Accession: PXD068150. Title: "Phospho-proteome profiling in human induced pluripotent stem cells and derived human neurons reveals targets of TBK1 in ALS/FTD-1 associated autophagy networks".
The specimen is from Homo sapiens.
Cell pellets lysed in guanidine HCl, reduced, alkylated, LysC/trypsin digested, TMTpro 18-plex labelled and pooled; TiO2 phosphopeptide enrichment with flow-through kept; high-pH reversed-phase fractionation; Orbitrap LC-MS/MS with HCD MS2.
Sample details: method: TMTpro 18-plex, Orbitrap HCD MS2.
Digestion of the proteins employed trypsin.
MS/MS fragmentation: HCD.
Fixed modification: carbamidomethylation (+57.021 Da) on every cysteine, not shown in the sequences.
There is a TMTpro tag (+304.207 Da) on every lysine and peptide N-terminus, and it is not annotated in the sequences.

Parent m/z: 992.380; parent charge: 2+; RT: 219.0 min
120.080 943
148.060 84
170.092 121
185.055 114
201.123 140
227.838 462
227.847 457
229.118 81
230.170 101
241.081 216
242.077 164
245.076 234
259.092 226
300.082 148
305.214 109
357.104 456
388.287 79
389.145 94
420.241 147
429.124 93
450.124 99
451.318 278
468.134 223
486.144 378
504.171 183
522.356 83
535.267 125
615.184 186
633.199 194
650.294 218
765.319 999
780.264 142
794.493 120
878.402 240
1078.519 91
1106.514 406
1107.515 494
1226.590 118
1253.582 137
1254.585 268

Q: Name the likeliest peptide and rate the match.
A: DDDDIDLFGS[Phospho]DDEE
Confidence in the match: 99%

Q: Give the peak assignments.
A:
- 148.060: y_1 +E
- 420.241: b_1 +D
- 535.267: b_2 +D
- 650.294: b_3 +D
- 765.319: b_4 +D
- 878.402: b_5 +I
- 1106.514: b_7 +DL
- 1253.582: b_8 +F
- 259.092: y_2-H2O
- 633.199: y_6-H3PO4
- 780.264: y_7-H3PO4
- 1078.519: a_7
- 201.123: internal-DI-CO
- 229.118: internal-DI
- 245.076: internal-DE
- 120.080: F immonium
- 305.214: tag ion
- 1107.515: b_7 isotope

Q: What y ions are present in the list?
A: y1.